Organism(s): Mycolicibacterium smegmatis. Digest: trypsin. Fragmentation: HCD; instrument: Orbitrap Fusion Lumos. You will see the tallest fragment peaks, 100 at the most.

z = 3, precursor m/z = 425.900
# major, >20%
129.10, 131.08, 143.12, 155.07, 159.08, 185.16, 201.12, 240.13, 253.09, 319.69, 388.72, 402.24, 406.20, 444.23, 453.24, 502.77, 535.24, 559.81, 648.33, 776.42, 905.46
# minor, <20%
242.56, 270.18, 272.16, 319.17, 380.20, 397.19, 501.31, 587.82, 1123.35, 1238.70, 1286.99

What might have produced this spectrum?
TGLVEKLESGSR
P(correct): 99%

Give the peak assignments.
{"y3": 319.17, "y4": 406.20, "y5": 535.24, "y6": 648.33, "y7": 776.42, "y7^2+": 388.72, "y8": 905.46, "y8^2+": 453.24, "y9^2+": 502.77, "y11^2+": 587.82, "b2": 159.08, "b3": 272.16, "y7-17^2+": 380.20, "y8-18^2+": 444.23, "a2": 131.08, "int GLV": 270.18}